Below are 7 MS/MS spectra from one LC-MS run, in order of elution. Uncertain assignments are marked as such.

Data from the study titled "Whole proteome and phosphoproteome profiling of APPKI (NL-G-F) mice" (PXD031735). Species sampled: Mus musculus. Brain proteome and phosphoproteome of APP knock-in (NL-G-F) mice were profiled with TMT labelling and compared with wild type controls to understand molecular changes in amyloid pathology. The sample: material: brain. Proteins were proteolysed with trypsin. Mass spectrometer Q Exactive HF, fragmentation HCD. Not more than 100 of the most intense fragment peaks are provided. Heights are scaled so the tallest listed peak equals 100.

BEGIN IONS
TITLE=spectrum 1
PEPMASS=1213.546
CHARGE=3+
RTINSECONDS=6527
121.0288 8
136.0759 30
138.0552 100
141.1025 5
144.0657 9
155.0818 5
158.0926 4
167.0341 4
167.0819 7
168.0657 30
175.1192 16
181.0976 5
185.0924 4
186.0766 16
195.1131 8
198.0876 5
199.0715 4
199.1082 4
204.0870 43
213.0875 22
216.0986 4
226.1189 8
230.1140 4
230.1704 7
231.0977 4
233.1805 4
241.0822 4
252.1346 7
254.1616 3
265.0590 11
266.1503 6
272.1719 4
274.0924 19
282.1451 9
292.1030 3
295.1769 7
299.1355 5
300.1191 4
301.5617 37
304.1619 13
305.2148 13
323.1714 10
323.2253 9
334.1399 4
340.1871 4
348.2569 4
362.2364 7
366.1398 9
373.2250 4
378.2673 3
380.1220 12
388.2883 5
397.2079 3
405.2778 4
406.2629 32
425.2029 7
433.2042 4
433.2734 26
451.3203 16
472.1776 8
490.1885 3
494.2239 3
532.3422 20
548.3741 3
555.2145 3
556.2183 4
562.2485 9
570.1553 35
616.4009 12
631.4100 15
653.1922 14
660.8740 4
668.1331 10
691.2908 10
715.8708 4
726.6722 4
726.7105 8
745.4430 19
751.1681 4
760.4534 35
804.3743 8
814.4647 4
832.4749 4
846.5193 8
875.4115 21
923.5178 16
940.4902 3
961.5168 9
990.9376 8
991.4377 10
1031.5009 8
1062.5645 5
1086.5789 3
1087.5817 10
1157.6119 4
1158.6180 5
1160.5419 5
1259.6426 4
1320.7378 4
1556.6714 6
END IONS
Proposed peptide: (tmtpro)-TPLESETQS(ph)IAPPTES(ph)SEEEGVALEEEER as its M+1 isotope 20%; else (tmtpro)-TPLESETQS(ph)IAPPTESS(ph)EEEGVALEEEER as its M+1 isotope 20%; else (tmtpro)-TPLESETQSIAPPTES(ph)S(ph)EEEGVALEEEER as its M+1 isotope 15%; else (tmtpro)-TPLESETQS(ph)IAPPT(ph)ESSEEEGVALEEEER as its M+1 isotope 15%
Fragment ions under the best match: 158.0926: y1-17; 175.1192: y1; 304.1619: y2; 305.2148: whole tag; 378.2673: a1; 406.2629: b1; 433.2042: y3; 562.2485: y4; 616.4009: b3; 691.2908: y5; 745.4430: b4; 804.3743: y6; 814.4647: b5-18; 832.4749: b5; 875.4115: y7; 961.5168: b6; 1031.5009: y9; 1062.5645: b7; 1160.5419: y10; 1259.6426: b9-98

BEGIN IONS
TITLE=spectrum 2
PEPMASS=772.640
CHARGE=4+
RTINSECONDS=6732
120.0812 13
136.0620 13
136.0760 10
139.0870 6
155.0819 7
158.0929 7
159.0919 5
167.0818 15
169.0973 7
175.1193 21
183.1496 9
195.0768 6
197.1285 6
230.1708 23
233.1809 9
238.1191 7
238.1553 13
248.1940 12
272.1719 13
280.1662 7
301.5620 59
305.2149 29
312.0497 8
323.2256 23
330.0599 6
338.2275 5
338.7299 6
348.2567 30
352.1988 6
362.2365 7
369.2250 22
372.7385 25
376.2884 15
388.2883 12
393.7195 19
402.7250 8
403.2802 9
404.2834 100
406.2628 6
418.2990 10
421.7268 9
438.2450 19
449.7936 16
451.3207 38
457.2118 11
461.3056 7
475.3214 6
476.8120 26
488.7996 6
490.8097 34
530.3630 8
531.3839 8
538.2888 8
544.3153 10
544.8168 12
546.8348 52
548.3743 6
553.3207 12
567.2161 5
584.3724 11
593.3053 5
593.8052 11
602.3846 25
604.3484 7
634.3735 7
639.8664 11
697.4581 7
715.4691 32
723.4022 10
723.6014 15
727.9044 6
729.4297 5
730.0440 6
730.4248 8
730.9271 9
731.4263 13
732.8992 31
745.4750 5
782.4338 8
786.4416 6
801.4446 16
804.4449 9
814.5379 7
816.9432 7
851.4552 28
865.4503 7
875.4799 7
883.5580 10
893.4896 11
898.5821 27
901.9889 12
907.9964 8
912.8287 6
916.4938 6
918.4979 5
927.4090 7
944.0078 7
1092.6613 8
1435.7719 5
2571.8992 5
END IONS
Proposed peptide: (tmtpro)-VPTLVS(ph)PLS(ph)S(ph)VGEANGHPK(tmtpro)PPR 95%
Calculated monoisotopic mass: 3086.5253 Da
Intensity explained: 31%
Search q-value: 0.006
Taxon: Mus musculus
Stretches of unproven order: P2-T3, S6-N15, G16-H17, P18-K19
Fragment ions: 158.0929: y1-17; 175.1193: y1; 272.1719: y2; 305.2149: whole tag; 352.1988: y3-17; 369.2250: y3; 376.2884: a1; 404.2834: b1; 449.7936: y5^2+; 546.8348: y7^2+; 584.3724: b3-18; 602.3846: b3; 697.4581: b4-18; 715.4691: b4; 723.4022: y11-18^2+; 814.5379: b5; 883.5580: b6-98; 898.5821: y5; 1092.6613: y7

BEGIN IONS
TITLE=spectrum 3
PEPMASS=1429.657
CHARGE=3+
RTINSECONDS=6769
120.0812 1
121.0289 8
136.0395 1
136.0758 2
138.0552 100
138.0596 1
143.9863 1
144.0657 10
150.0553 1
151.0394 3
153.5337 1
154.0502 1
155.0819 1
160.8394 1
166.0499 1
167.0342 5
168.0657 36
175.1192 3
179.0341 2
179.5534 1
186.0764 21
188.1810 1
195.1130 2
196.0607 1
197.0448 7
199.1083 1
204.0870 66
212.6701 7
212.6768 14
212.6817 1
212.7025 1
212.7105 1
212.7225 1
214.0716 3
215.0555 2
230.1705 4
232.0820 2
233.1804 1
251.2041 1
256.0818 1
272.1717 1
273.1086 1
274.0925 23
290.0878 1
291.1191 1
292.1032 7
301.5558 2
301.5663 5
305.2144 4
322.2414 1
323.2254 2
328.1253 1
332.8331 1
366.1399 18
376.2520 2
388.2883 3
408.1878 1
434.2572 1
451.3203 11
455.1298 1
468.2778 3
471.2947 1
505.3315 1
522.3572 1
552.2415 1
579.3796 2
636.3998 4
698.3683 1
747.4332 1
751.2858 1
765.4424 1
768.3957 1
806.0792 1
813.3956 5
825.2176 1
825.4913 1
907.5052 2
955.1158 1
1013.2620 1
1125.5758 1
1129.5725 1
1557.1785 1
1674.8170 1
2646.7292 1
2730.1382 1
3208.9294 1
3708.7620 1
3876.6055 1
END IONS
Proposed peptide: no peptide assigned

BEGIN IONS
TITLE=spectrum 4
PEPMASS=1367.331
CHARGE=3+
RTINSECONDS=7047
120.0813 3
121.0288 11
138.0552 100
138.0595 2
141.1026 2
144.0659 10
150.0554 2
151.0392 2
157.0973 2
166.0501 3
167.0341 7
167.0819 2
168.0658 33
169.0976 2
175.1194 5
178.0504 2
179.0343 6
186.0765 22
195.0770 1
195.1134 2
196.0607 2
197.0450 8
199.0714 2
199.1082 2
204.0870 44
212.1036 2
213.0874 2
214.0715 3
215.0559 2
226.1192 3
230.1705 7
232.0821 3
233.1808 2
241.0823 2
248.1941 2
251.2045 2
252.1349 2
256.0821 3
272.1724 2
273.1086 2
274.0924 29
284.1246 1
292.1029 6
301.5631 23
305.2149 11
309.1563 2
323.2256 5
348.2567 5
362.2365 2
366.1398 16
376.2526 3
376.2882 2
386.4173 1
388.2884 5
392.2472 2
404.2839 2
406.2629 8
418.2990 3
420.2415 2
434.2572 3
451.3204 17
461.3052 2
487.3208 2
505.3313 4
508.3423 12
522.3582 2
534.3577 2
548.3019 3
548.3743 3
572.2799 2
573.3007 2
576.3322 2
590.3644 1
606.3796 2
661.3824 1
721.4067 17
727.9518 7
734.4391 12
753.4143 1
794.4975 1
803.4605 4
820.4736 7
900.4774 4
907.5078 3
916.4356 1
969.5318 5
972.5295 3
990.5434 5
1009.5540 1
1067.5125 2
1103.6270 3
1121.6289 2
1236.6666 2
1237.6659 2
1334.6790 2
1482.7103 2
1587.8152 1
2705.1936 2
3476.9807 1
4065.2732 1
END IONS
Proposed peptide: (tmtpro)-TVTDVSTIDGNAAELVSGRPLSDTTEPS(ph)S(ph)PEGK(tmtpro) as its M+1 isotope 45%; else (tmtpro)-TVTDVSTIDGNAAELVSGRPLSDTT(ph)EPSS(ph)PEGK(tmtpro) as its M+1 isotope 10%; else (tmtpro)-TVTDVSTIDGNAAELVSGRPLS(ph)DTTEPSS(ph)PEGK(tmtpro) as its M+1 isotope 10%; else (tmtpro)-TVTDVSTIDGNAAELVSGRPLSDT(ph)TEPSS(ph)PEGK(tmtpro) as its M+1 isotope 10%
Fragment ions under the best match: 305.2149: whole tag; 406.2629: b1; 451.3204: y1; 487.3208: b2-18; 505.3313: b2; 508.3423: y2; 606.3796: b3; 721.4067: b4; 734.4391: y4; 803.4605: y5-98; 820.4736: b5; 907.5078: b6; 990.5434: b7-18; 1067.5125: y7-98; 1103.6270: b8-18; 1236.6666: b9; 1237.6659: b9 isotope

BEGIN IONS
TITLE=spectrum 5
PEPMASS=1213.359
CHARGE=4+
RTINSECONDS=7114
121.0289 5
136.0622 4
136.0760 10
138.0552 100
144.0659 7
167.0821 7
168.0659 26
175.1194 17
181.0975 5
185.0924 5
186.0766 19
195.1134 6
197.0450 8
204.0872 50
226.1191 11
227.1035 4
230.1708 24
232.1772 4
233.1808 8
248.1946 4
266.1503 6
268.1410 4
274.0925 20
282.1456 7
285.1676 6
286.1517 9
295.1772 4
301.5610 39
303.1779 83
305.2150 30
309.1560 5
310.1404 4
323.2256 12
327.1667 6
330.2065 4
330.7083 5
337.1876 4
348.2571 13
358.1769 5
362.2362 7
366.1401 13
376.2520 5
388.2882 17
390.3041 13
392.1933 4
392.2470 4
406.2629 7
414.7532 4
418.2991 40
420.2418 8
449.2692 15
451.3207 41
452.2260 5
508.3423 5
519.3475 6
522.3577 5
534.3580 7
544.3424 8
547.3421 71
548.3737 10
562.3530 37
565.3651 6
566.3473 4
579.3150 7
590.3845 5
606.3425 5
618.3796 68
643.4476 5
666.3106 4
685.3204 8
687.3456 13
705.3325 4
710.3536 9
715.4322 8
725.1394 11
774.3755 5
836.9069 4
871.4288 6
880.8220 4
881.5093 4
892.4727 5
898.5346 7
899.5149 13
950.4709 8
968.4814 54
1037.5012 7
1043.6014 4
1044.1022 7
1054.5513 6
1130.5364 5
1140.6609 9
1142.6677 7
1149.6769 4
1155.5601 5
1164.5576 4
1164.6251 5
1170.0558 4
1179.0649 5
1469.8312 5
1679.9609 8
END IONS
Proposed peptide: (tmtpro)-LEAPPSPSLGSGLGSK(tmtpro)PLPPYPTEPSS(ph)PERS(ph)PPSPATDQR as its M+1 isotope 35%; else (tmtpro)-LEAPPSPS(ph)LGSGLGSK(tmtpro)PLPPYPTEPSSPERS(ph)PPSPATDQR as its M+1 isotope 20%; else (tmtpro)-LEAPPSPSLGSGLGSK(tmtpro)PLPPYPTEPS(ph)SPERS(ph)PPSPATDQR as its M+1 isotope 10%; else (tmtpro)-LEAPPSPSLGSGLGSK(tmtpro)PLPPYPT(ph)EPSSPERS(ph)PPSPATDQR as its M+1 isotope 5%
Fragment ions under the best match: 136.0760: Y immonium; 175.1194: y1; 266.1503: internal APP; 282.1456: internal PPS; 285.1676: y2-18; 286.1517: y2-17; 303.1779: y2; 305.2150: whole tag; 358.1769: internal PPY; 390.3041: a1; 418.2991: b1; 519.3475: a2; 547.3421: b2; 579.3150: internal PPSPSL; 590.3845: a3; 618.3796: b3; 643.4476: internal K(tmtpro)PL; 685.3204: internal PPYPTE; 687.3456: y6; 710.3536: y13-98^2+; 715.4322: b4; 774.3755: y7; 871.4288: y8; 881.5093: b6-18; 899.5149: b6; 950.4709: y9-18; 968.4814: y9; 1037.5012: y10-98; 1044.1022: b16^2+; 1140.6609: b18-17^2+

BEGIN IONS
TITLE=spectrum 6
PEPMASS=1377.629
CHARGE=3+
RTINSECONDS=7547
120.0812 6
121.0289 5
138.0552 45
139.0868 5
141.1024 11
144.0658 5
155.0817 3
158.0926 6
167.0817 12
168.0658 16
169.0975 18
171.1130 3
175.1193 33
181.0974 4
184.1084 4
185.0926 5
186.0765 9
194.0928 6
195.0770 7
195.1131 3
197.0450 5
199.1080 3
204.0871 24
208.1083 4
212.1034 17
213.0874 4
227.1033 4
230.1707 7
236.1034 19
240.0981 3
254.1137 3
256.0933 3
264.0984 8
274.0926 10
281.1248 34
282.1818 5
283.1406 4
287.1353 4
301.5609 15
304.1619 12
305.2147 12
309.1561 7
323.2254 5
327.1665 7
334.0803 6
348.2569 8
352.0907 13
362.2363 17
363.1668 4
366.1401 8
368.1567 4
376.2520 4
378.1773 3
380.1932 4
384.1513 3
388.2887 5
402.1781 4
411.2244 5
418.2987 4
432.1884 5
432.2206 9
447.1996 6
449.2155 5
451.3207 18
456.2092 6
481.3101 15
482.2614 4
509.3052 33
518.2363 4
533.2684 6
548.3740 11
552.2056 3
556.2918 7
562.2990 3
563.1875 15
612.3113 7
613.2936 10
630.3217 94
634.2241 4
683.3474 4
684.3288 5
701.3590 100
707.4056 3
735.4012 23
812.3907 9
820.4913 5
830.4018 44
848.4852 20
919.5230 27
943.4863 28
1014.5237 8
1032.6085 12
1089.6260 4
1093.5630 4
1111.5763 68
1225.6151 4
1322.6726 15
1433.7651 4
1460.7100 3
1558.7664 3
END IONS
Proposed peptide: (tmtpro)-GFPELALGTQDAGSEGAADDVAPS(ph)S(ph)PNPALEAPTQER as its M+1 isotope 50%; else (tmtpro)-GFPELALGTQDAGS(ph)EGAADDVAPSS(ph)PNPALEAPTQER as its M+1 isotope 35%; else (tmtpro)-GFPELALGTQDAGS(ph)EGAADDVAPS(ph)SPNPALEAPTQER as its M+1 isotope 10%
Fragment ions under the best match: 120.0812: F immonium; 141.1024: internal AP-28; 158.0926: y1-17; 169.0975: internal AP; 171.1130: internal LG; 175.1193: y1; 181.0974: internal PT-18; 184.1084: internal PN-28; 199.1080: internal PT; 212.1034: internal PN; 227.1033: internal PE; 282.1818: internal PAL; 283.1406: internal NPA; 287.1353: y2-17; 304.1619: y2; 305.2147: whole tag; 309.1561: internal PNP; 327.1665: internal PTQ; 362.2363: b1; 380.1932: internal PNPA; 411.2244: internal PELA; 432.2206: y3; 456.2092: internal PTQE; 481.3101: a2; 482.2614: internal PALEA; 509.3052: b2; 533.2684: y4; 556.2918: y10^2+; 612.3113: y5-18; 613.2936: y5-17; 630.3217: y5; 683.3474: y6-18; 684.3288: y6-17; 701.3590: y6; 707.4056: a4; 735.4012: b4; 812.3907: y7-18; 820.4913: a5; 830.4018: y7; 848.4852: b5; 919.5230: b6; 943.4863: y8; 1014.5237: y9; 1032.6085: b7; 1089.6260: b8; 1093.5630: y10-18; 1111.5763: y10; 1225.6151: y11; 1322.6726: y12; 1433.7651: b11

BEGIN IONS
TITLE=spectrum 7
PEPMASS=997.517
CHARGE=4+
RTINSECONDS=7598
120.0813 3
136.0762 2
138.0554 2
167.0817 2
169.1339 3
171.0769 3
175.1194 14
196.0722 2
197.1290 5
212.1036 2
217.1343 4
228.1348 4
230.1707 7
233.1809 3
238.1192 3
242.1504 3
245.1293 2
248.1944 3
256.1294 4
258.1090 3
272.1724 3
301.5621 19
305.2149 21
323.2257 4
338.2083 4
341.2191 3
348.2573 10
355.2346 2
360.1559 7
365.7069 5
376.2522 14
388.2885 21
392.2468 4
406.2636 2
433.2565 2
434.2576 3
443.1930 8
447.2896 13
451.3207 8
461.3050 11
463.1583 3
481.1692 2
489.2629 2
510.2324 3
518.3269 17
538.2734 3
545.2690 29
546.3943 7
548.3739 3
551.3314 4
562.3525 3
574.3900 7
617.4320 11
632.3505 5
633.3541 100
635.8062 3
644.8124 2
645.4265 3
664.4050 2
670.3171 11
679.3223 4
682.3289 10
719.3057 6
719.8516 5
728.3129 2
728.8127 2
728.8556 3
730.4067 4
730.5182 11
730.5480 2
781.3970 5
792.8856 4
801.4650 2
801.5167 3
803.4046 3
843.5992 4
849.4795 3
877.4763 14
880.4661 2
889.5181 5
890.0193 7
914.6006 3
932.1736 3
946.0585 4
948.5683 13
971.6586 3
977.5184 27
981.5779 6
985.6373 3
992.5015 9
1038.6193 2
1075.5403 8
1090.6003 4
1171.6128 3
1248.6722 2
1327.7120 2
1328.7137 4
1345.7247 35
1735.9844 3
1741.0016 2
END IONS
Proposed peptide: (tmtpro)-AAADPFDT(ph)SS(ph)GSVQLIAIK(tmtpro)PSALPVVHPASDR as its M+1 isotope 30%; else (tmtpro)-AAADPFDT(ph)S(ph)SGSVQLIAIK(tmtpro)PSALPVVHPASDR as its M+1 isotope 30%; else (tmtpro)-AAADPFDT(ph)SSGS(ph)VQLIAIK(tmtpro)PSALPVVHPASDR as its M+1 isotope 30%
Fragment ions under the best match: 120.0813: F immonium; 169.1339: internal PV-28; 175.1194: y1; 197.1290: internal PV; 217.1343: internal PF-28; 228.1348: internal VQ; 238.1192: internal PSA-18; 242.1504: internal QL; 245.1293: internal PF; 256.1294: internal PSA; 258.1090: internal AAD; 305.2149: whole tag; 341.2191: internal VQL; 348.2573: a1; 355.2346: internal QLI; 360.1559: y3-17; 376.2522: b1; 433.2565: internal PVVH; 447.2896: b2; 489.2629: y9^2+; 518.3269: b3; 545.2690: y5; 546.3943: internal IK(tmtpro); 617.4320: internal AIK(tmtpro); 633.3541: b4; 682.3289: y6; 730.4067: b5; 730.5182: internal IAIK(tmtpro); 781.3970: y7; 849.4795: a6; 877.4763: b6; 880.4661: y8; 889.5181: y14^2+; 890.0193: y14^2+ isotope; 946.0585: y15^2+; 977.5184: y9; 981.5779: y16^2+; 992.5015: b7; 1075.5403: b8-98; 1090.6003: y10; 1248.6722: y12; 1327.7120: y13-18; 1328.7137: y13-18 isotope; 1345.7247: y13